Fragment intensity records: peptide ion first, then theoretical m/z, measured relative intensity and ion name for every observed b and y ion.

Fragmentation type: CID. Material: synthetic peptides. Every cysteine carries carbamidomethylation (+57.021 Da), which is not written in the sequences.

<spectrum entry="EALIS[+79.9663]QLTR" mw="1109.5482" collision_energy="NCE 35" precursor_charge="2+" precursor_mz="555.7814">
<ions>
<Peak mz="175.12" intensity="19" assignment="y1"/>
<Peak mz="201.09" intensity="9" assignment="b2"/>
<Peak mz="259.16" intensity="2" assignment="y4²⁺"/>
<Peak mz="276.17" intensity="36" assignment="y2"/>
<Peak mz="314.17" intensity="27" assignment="b3"/>
<Peak mz="342.66" intensity="5" assignment="y5²⁺"/>
<Peak mz="389.25" intensity="16" assignment="y3"/>
<Peak mz="399.20" intensity="44" assignment="y6²⁺"/>
<Peak mz="427.26" intensity="40" assignment="b4"/>
<Peak mz="455.74" intensity="42" assignment="y7²⁺"/>
<Peak mz="491.26" intensity="41" assignment="y8²⁺"/>
<Peak mz="517.31" intensity="42" assignment="y4"/>
<Peak mz="594.25" intensity="3" assignment="b5"/>
<Peak mz="684.31" intensity="100" assignment="y5"/>
<Peak mz="722.31" intensity="6" assignment="b6"/>
<Peak mz="797.39" intensity="26" assignment="y6"/>
<Peak mz="835.40" intensity="6" assignment="b7"/>
<Peak mz="910.48" intensity="7" assignment="y7"/>
<Peak mz="936.44" intensity="8" assignment="b8"/>
<Peak mz="981.51" intensity="12" assignment="y8"/>
</ions>
</spectrum>

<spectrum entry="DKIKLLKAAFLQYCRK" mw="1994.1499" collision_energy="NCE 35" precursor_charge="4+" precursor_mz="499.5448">
<ions>
<Peak mz="209.44" intensity="6" assignment="y4³⁺"/>
<Peak mz="243.16" intensity="2" assignment="b4²⁺"/>
<Peak mz="244.13" intensity="5" assignment="b2"/>
<Peak mz="303.21" intensity="1" assignment="y2"/>
<Peak mz="313.66" intensity="6" assignment="y4²⁺"/>
<Peak mz="338.84" intensity="5" assignment="y7³⁺"/>
<Peak mz="356.24" intensity="2" assignment="b6²⁺"/>
<Peak mz="357.21" intensity="6" assignment="b3"/>
<Peak mz="362.52" intensity="2" assignment="y8³⁺"/>
<Peak mz="376.91" intensity="2" assignment="b10³⁺"/>
<Peak mz="377.69" intensity="4" assignment="y5²⁺"/>
<Peak mz="386.20" intensity="2" assignment="y9³⁺"/>
<Peak mz="414.60" intensity="9" assignment="b11³⁺"/>
<Peak mz="420.29" intensity="14" assignment="b7²⁺"/>
<Peak mz="428.90" intensity="9" assignment="y10³⁺"/>
<Peak mz="434.23" intensity="6" assignment="y6²⁺"/>
<Peak mz="455.81" intensity="4" assignment="b8²⁺"/>
<Peak mz="457.29" intensity="6" assignment="b12³⁺"/>
<Peak mz="463.24" intensity="16" assignment="y3"/>
<Peak mz="466.60" intensity="85" assignment="y11³⁺"/>
<Peak mz="485.31" intensity="27" assignment="b4"/>
<Peak mz="491.33" intensity="100" assignment="b9²⁺"/>
<Peak mz="504.29" intensity="4" assignment="y12³⁺"/>
<Peak mz="507.76" intensity="7" assignment="y7²⁺"/>
<Peak mz="511.64" intensity="1" assignment="b13³⁺"/>
<Peak mz="543.28" intensity="21" assignment="y8²⁺"/>
<Peak mz="546.99" intensity="27" assignment="y13³⁺"/>
<Peak mz="564.86" intensity="12" assignment="b10²⁺"/>
<Peak mz="578.80" intensity="76" assignment="y9²⁺"/>
<Peak mz="584.68" intensity="94" assignment="y14³⁺"/>
<Peak mz="598.39" intensity="5" assignment="b5"/>
<Peak mz="617.02" intensity="13" assignment="b15³⁺"/>
<Peak mz="621.40" intensity="14" assignment="b11²⁺"/>
<Peak mz="626.31" intensity="36" assignment="y4"/>
<Peak mz="627.38" intensity="16" assignment="y15³⁺"/>
<Peak mz="642.85" intensity="18" assignment="y10²⁺"/>
<Peak mz="685.43" intensity="9" assignment="b12²⁺"/>
<Peak mz="699.39" intensity="11" assignment="y11²⁺"/>
<Peak mz="711.48" intensity="7" assignment="b6"/>
<Peak mz="754.37" intensity="7" assignment="y5"/>
<Peak mz="755.93" intensity="13" assignment="y12²⁺"/>
<Peak mz="819.98" intensity="2" assignment="y13²⁺"/>
<Peak mz="839.57" intensity="1" assignment="b7"/>
<Peak mz="867.45" intensity="2" assignment="y6"/>
</ions>
</spectrum>

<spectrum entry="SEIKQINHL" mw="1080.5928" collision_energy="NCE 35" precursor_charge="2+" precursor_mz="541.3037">
<ions>
<Peak mz="217.08" intensity="23" assignment="b2"/>
<Peak mz="269.16" intensity="14" assignment="y2"/>
<Peak mz="330.17" intensity="8" assignment="b3"/>
<Peak mz="376.72" intensity="14" assignment="y6²⁺"/>
<Peak mz="383.20" intensity="16" assignment="y3"/>
<Peak mz="433.27" intensity="100" assignment="y7²⁺"/>
<Peak mz="458.26" intensity="6" assignment="b4"/>
<Peak mz="475.76" intensity="62" assignment="b8²⁺"/>
<Peak mz="496.29" intensity="14" assignment="y4"/>
<Peak mz="497.79" intensity="6" assignment="y8²⁺"/>
<Peak mz="586.32" intensity="9" assignment="b5"/>
<Peak mz="624.35" intensity="28" assignment="y5"/>
<Peak mz="699.40" intensity="12" assignment="b6"/>
<Peak mz="752.44" intensity="32" assignment="y6"/>
<Peak mz="813.45" intensity="20" assignment="b7"/>
<Peak mz="865.53" intensity="13" assignment="y7"/>
<Peak mz="950.51" intensity="2" assignment="b8"/>
</ions>
</spectrum>

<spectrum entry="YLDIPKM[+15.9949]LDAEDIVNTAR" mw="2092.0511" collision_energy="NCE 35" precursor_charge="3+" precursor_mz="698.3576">
<ions>
<Peak mz="246.16" intensity="5" assignment="y2"/>
<Peak mz="277.15" intensity="8" assignment="b2"/>
<Peak mz="347.20" intensity="7" assignment="y3"/>
<Peak mz="392.18" intensity="22" assignment="b3"/>
<Peak mz="439.23" intensity="2" assignment="b7²⁺"/>
<Peak mz="459.24" intensity="2" assignment="y8²⁺"/>
<Peak mz="461.25" intensity="54" assignment="y4"/>
<Peak mz="494.76" intensity="2" assignment="y9²⁺"/>
<Peak mz="495.77" intensity="2" assignment="b8²⁺"/>
<Peak mz="505.27" intensity="28" assignment="b4"/>
<Peak mz="553.28" intensity="8" assignment="b9²⁺"/>
<Peak mz="560.32" intensity="100" assignment="y5"/>
<Peak mz="588.80" intensity="13" assignment="b10²⁺"/>
<Peak mz="602.32" intensity="3" assignment="b5"/>
<Peak mz="653.32" intensity="41" assignment="b11²⁺"/>
<Peak mz="673.40" intensity="24" assignment="y6"/>
<Peak mz="682.33" intensity="1" assignment="y12²⁺"/>
<Peak mz="710.84" intensity="42" assignment="b12²⁺"/>
<Peak mz="730.41" intensity="2" assignment="b6"/>
<Peak mz="767.38" intensity="96" assignment="b13²⁺"/>
<Peak mz="788.43" intensity="37" assignment="y7"/>
<Peak mz="794.90" intensity="54" assignment="y14²⁺"/>
<Peak mz="816.91" intensity="61" assignment="b14²⁺"/>
<Peak mz="851.45" intensity="9" assignment="y15²⁺"/>
<Peak mz="873.93" intensity="7" assignment="b15²⁺"/>
<Peak mz="877.45" intensity="3" assignment="b7"/>
<Peak mz="908.96" intensity="50" assignment="y16²⁺"/>
<Peak mz="917.47" intensity="16" assignment="y8"/>
<Peak mz="924.46" intensity="22" assignment="b16²⁺"/>
<Peak mz="959.98" intensity="9" assignment="b17²⁺"/>
<Peak mz="965.50" intensity="2" assignment="y17²⁺"/>
<Peak mz="988.51" intensity="5" assignment="y9"/>
<Peak mz="990.53" intensity="5" assignment="b8"/>
<Peak mz="1103.53" intensity="1" assignment="y10"/>
<Peak mz="1105.56" intensity="5" assignment="b9"/>
<Peak mz="1176.60" intensity="5" assignment="b10"/>
<Peak mz="1305.64" intensity="3" assignment="b11"/>
<Peak mz="1420.67" intensity="6" assignment="b12"/>
</ions>
</spectrum>

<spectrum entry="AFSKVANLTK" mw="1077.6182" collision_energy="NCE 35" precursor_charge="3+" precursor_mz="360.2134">
<ions>
<Peak mz="219.11" intensity="10" assignment="b2"/>
<Peak mz="248.16" intensity="1" assignment="y2"/>
<Peak mz="387.25" intensity="1" assignment="y7²⁺"/>
<Peak mz="430.76" intensity="100" assignment="y8²⁺"/>
<Peak mz="475.29" intensity="2" assignment="y4"/>
<Peak mz="504.30" intensity="11" assignment="y9²⁺"/>
<Peak mz="645.39" intensity="2" assignment="y6"/>
</ions>
</spectrum>

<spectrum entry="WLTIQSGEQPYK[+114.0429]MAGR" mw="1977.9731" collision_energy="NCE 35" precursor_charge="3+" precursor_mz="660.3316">
<ions>
<Peak mz="232.14" intensity="1" assignment="y2"/>
<Peak mz="300.17" intensity="9" assignment="b2"/>
<Peak mz="303.18" intensity="2" assignment="y3"/>
<Peak mz="338.68" intensity="1" assignment="y5²⁺"/>
<Peak mz="401.22" intensity="4" assignment="b3"/>
<Peak mz="420.21" intensity="1" assignment="y6²⁺"/>
<Peak mz="434.22" intensity="7" assignment="y4"/>
<Peak mz="468.74" intensity="25" assignment="y7²⁺"/>
<Peak mz="514.30" intensity="3" assignment="b4"/>
<Peak mz="532.77" intensity="3" assignment="y8²⁺"/>
<Peak mz="597.29" intensity="4" assignment="y9²⁺"/>
<Peak mz="625.80" intensity="11" assignment="y10²⁺"/>
<Peak mz="642.36" intensity="30" assignment="b5"/>
<Peak mz="669.32" intensity="7" assignment="y11²⁺"/>
<Peak mz="676.36" intensity="4" assignment="y5"/>
<Peak mz="729.39" intensity="2" assignment="b6"/>
<Peak mz="733.35" intensity="16" assignment="y12²⁺"/>
<Peak mz="773.39" intensity="3" assignment="b12²⁺"/>
<Peak mz="786.41" intensity="2" assignment="b7"/>
<Peak mz="789.89" intensity="12" assignment="y13²⁺"/>
<Peak mz="838.91" intensity="2" assignment="b13²⁺"/>
<Peak mz="839.42" intensity="2" assignment="y6"/>
<Peak mz="840.41" intensity="100" assignment="y14²⁺"/>
<Peak mz="874.43" intensity="4" assignment="b14²⁺"/>
<Peak mz="896.95" intensity="10" assignment="y15²⁺"/>
<Peak mz="902.94" intensity="3" assignment="b15²⁺"/>
<Peak mz="915.46" intensity="2" assignment="b8"/>
<Peak mz="936.47" intensity="10" assignment="y7"/>
<Peak mz="1043.52" intensity="2" assignment="b9"/>
<Peak mz="1064.53" intensity="1" assignment="y8"/>
</ions>
</spectrum>

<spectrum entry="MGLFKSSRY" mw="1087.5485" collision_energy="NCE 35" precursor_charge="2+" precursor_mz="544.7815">
<ions>
<Peak mz="182.08" intensity="13" assignment="y1"/>
<Peak mz="189.07" intensity="8" assignment="b2"/>
<Peak mz="302.15" intensity="26" assignment="b3"/>
<Peak mz="320.67" intensity="3" assignment="y5²⁺"/>
<Peak mz="332.68" intensity="7" assignment="b6²⁺"/>
<Peak mz="338.18" intensity="3" assignment="y2"/>
<Peak mz="376.19" intensity="2" assignment="b7²⁺"/>
<Peak mz="394.21" intensity="15" assignment="y6²⁺"/>
<Peak mz="425.21" intensity="11" assignment="y3"/>
<Peak mz="449.22" intensity="6" assignment="b4"/>
<Peak mz="450.75" intensity="17" assignment="y7²⁺"/>
<Peak mz="454.24" intensity="100" assignment="b8²⁺"/>
<Peak mz="479.26" intensity="32" assignment="y8²⁺"/>
<Peak mz="512.25" intensity="61" assignment="y4"/>
<Peak mz="577.32" intensity="2" assignment="b5"/>
<Peak mz="640.34" intensity="41" assignment="y5"/>
<Peak mz="664.35" intensity="4" assignment="b6"/>
<Peak mz="751.38" intensity="1" assignment="b7"/>
<Peak mz="787.41" intensity="33" assignment="y6"/>
<Peak mz="900.49" intensity="2" assignment="y7"/>
<Peak mz="907.48" intensity="13" assignment="b8"/>
<Peak mz="957.52" intensity="5" assignment="y8"/>
</ions>
</spectrum>

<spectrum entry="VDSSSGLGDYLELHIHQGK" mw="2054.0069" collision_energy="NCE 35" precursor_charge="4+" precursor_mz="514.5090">
<ions>
<Peak mz="215.10" intensity="8" assignment="b2"/>
<Peak mz="235.13" intensity="2" assignment="y4²⁺"/>
<Peak mz="302.13" intensity="1" assignment="b3"/>
<Peak mz="332.19" intensity="1" assignment="y3"/>
<Peak mz="358.87" intensity="4" assignment="y9³⁺"/>
<Peak mz="360.20" intensity="2" assignment="y6²⁺"/>
<Peak mz="413.23" intensity="10" assignment="y10³⁺"/>
<Peak mz="416.74" intensity="6" assignment="y7²⁺"/>
<Peak mz="451.57" intensity="7" assignment="y11³⁺"/>
<Peak mz="469.25" intensity="5" assignment="y4"/>
<Peak mz="470.58" intensity="23" assignment="y12³⁺"/>
<Peak mz="476.20" intensity="2" assignment="b5"/>
<Peak mz="481.26" intensity="14" assignment="y8²⁺"/>
<Peak mz="508.27" intensity="4" assignment="y13³⁺"/>
<Peak mz="527.28" intensity="3" assignment="y14³⁺"/>
<Peak mz="533.22" intensity="14" assignment="b6"/>
<Peak mz="537.81" intensity="28" assignment="y9²⁺"/>
<Peak mz="556.29" intensity="8" assignment="y15³⁺"/>
<Peak mz="575.28" intensity="8" assignment="b16³⁺"/>
<Peak mz="585.30" intensity="5" assignment="y16³⁺"/>
<Peak mz="614.31" intensity="52" assignment="y17³⁺"/>
<Peak mz="619.34" intensity="31" assignment="y10²⁺"/>
<Peak mz="646.30" intensity="15" assignment="b7"/>
<Peak mz="652.65" intensity="14" assignment="y18³⁺"/>
<Peak mz="676.85" intensity="25" assignment="y11²⁺"/>
<Peak mz="703.33" intensity="2" assignment="b8"/>
<Peak mz="705.36" intensity="100" assignment="y12²⁺"/>
<Peak mz="761.90" intensity="4" assignment="y13²⁺"/>
<Peak mz="790.41" intensity="5" assignment="y14²⁺"/>
<Peak mz="818.35" intensity="5" assignment="b9"/>
<Peak mz="832.48" intensity="2" assignment="y7"/>
<Peak mz="833.93" intensity="4" assignment="y15²⁺"/>
<Peak mz="877.45" intensity="2" assignment="y16²⁺"/>
</ions>
</spectrum>

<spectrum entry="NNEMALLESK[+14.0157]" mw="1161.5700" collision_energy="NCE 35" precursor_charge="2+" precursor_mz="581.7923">
<ions>
<Peak mz="229.09" intensity="35" assignment="b2"/>
<Peak mz="248.16" intensity="26" assignment="y2"/>
<Peak mz="358.14" intensity="46" assignment="b3"/>
<Peak mz="377.20" intensity="37" assignment="y3"/>
<Peak mz="467.75" intensity="3" assignment="y8²⁺"/>
<Peak mz="489.18" intensity="25" assignment="b4"/>
<Peak mz="490.29" intensity="53" assignment="y4"/>
<Peak mz="524.77" intensity="18" assignment="y9²⁺"/>
<Peak mz="560.21" intensity="22" assignment="b5"/>
<Peak mz="603.37" intensity="48" assignment="y5"/>
<Peak mz="673.30" intensity="16" assignment="b6"/>
<Peak mz="674.41" intensity="79" assignment="y6"/>
<Peak mz="786.38" intensity="14" assignment="b7"/>
<Peak mz="805.45" intensity="100" assignment="y7"/>
<Peak mz="915.42" intensity="13" assignment="b8"/>
<Peak mz="934.49" intensity="72" assignment="y8"/>
<Peak mz="1002.46" intensity="4" assignment="b9"/>
<Peak mz="1048.53" intensity="1" assignment="y9"/>
</ions>
</spectrum>

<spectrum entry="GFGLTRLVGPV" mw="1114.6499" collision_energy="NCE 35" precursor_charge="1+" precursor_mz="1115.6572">
<ions>
<Peak mz="375.20" intensity="5" assignment="b4"/>
<Peak mz="476.25" intensity="10" assignment="b5"/>
<Peak mz="632.35" intensity="100" assignment="b6"/>
<Peak mz="640.41" intensity="15" assignment="y6"/>
<Peak mz="741.46" intensity="15" assignment="y7"/>
<Peak mz="745.44" intensity="35" assignment="b7"/>
<Peak mz="844.50" intensity="55" assignment="b8"/>
<Peak mz="854.55" intensity="10" assignment="y8"/>
<Peak mz="901.53" intensity="50" assignment="b9"/>
<Peak mz="911.57" intensity="30" assignment="y9"/>
<Peak mz="998.58" intensity="35" assignment="b10"/>
<Peak mz="1058.64" intensity="10" assignment="y10"/>
</ions>
</spectrum>

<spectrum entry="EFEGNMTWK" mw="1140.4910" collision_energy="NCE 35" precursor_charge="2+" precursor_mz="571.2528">
<ions>
<Peak mz="277.12" intensity="9" assignment="b2"/>
<Peak mz="283.14" intensity="9" assignment="y4²⁺"/>
<Peak mz="333.19" intensity="48" assignment="y2"/>
<Peak mz="368.68" intensity="23" assignment="y6²⁺"/>
<Peak mz="406.16" intensity="7" assignment="b3"/>
<Peak mz="433.20" intensity="30" assignment="y7²⁺"/>
<Peak mz="434.24" intensity="75" assignment="y3"/>
<Peak mz="463.18" intensity="7" assignment="b4"/>
<Peak mz="506.73" intensity="23" assignment="y8²⁺"/>
<Peak mz="565.28" intensity="50" assignment="y4"/>
<Peak mz="679.32" intensity="20" assignment="y5"/>
<Peak mz="708.27" intensity="5" assignment="b6"/>
<Peak mz="736.34" intensity="100" assignment="y6"/>
<Peak mz="809.31" intensity="5" assignment="b7"/>
<Peak mz="865.39" intensity="36" assignment="y7"/>
<Peak mz="995.39" intensity="7" assignment="b8"/>
<Peak mz="1012.46" intensity="20" assignment="y8"/>
</ions>
</spectrum>

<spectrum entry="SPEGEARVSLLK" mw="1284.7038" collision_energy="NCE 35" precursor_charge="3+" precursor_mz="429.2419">
<ions>
<Peak mz="147.11" intensity="3" assignment="y1"/>
<Peak mz="185.09" intensity="14" assignment="b2"/>
<Peak mz="260.20" intensity="1" assignment="y2"/>
<Peak mz="314.13" intensity="7" assignment="b3"/>
<Peak mz="358.24" intensity="4" assignment="y6²⁺"/>
<Peak mz="364.17" intensity="1" assignment="b7²⁺"/>
<Peak mz="393.76" intensity="43" assignment="y7²⁺"/>
<Peak mz="413.71" intensity="2" assignment="b8²⁺"/>
<Peak mz="458.28" intensity="2" assignment="y8²⁺"/>
<Peak mz="460.31" intensity="3" assignment="y4"/>
<Peak mz="486.80" intensity="46" assignment="y9²⁺"/>
<Peak mz="500.20" intensity="10" assignment="b5"/>
<Peak mz="513.76" intensity="4" assignment="b10²⁺"/>
<Peak mz="551.32" intensity="100" assignment="y10²⁺"/>
<Peak mz="559.38" intensity="2" assignment="y5"/>
<Peak mz="570.31" intensity="4" assignment="b11²⁺"/>
<Peak mz="599.84" intensity="18" assignment="y11²⁺"/>
<Peak mz="1026.52" intensity="1" assignment="b10"/>
</ions>
</spectrum>